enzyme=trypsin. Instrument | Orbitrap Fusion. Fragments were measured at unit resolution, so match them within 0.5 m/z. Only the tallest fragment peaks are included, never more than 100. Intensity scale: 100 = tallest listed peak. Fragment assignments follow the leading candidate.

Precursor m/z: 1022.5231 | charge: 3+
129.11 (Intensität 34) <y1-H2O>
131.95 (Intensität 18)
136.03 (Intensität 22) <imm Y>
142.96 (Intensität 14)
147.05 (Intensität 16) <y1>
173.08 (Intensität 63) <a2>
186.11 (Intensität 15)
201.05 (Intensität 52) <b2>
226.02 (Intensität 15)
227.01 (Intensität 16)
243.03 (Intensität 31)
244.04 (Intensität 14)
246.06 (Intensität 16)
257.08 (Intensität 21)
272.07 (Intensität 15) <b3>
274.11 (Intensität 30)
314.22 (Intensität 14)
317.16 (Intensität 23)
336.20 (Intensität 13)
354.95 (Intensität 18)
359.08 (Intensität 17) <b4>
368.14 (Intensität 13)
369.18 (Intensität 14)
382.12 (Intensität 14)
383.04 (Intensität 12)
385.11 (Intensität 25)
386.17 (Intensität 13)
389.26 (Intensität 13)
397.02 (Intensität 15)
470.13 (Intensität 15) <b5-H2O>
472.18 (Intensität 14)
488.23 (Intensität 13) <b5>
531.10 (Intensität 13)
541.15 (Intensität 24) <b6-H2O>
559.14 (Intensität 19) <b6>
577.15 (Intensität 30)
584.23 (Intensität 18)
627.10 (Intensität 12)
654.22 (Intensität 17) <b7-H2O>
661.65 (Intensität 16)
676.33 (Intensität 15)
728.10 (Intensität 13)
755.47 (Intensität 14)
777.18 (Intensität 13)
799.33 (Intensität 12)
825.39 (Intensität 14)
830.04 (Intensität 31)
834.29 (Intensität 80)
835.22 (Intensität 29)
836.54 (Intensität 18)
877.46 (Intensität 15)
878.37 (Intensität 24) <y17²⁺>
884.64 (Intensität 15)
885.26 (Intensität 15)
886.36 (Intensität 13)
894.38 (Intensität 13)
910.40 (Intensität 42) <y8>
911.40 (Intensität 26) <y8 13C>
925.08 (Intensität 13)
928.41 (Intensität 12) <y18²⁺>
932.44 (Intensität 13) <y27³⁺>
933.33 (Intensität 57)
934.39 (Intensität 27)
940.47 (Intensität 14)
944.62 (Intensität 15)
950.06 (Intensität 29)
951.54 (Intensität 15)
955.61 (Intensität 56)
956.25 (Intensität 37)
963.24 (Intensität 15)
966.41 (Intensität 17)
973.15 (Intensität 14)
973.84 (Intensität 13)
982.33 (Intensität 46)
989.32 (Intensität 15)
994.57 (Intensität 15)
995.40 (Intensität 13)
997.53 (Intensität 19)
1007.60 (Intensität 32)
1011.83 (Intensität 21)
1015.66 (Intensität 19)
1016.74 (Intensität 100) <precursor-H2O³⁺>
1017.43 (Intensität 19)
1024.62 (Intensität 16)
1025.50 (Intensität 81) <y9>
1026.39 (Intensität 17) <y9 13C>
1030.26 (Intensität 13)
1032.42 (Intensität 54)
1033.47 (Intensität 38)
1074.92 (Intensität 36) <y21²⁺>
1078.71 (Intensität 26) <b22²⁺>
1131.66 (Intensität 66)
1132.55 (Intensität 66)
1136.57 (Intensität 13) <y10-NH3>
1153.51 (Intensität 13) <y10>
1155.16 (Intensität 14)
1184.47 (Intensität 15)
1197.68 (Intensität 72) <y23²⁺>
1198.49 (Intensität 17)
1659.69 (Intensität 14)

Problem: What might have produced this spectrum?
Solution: {"TVASEALMNVGHTATASASLKDPLTSTTYK": "99%"}

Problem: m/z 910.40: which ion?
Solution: The annotation at m/z 910.40 is y8, which stands for the last 8 residues (PLTSTTYK), charge 1+.

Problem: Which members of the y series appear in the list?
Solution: y1, y8, y9, y10, y17, y18, y21, y23 and y27.

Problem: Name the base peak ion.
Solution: m/z 1016.74 represents precursor-H2O³⁺, namely the whole peptide after loss of water.

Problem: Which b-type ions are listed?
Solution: b2, b3, b4, b5, b6 and b22.